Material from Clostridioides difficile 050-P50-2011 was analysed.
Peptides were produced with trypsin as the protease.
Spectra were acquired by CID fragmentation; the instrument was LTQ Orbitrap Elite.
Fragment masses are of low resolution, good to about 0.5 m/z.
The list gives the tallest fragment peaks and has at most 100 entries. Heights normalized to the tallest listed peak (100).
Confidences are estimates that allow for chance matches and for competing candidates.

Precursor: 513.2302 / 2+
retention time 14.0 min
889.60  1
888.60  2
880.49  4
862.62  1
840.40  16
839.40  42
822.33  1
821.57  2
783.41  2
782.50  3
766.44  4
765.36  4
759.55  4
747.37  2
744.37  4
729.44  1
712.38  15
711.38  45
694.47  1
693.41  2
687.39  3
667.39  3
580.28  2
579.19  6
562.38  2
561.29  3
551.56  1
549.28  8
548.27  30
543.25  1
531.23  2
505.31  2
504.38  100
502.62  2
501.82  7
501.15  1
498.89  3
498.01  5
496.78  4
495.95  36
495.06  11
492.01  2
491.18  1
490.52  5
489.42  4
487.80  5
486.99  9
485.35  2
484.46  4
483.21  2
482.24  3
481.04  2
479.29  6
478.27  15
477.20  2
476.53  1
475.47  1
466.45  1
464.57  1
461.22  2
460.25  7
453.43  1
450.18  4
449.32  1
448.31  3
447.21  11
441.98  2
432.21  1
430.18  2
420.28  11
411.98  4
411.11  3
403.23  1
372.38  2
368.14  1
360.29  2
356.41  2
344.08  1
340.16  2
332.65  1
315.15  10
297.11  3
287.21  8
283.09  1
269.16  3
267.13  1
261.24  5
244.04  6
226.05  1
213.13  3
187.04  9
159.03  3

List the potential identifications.
GEGAYTGENK
Assignment confidence: 0.99

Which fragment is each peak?
159.03	a2
187.04	b2
261.24	y2
287.21	a4
297.11	b4-H2O
315.15	b4
420.28	y8²⁺
430.18	y4-NH3
447.21	y4
448.31	y4 iso1
450.18	a5
460.25	b5-H2O
461.22	b5-H2O iso1
478.27	b5
479.29	b5 iso1
504.38	precursor-H2O²⁺
531.23	y5-NH3
548.27	y5
549.28	y5 iso1
561.29	b6-H2O
579.19	b6
580.28	b6 iso1
693.41	y6-H2O
711.38	y6
712.38	y6 iso1
747.37	b8-H2O
839.40	y8
840.40	y8 iso1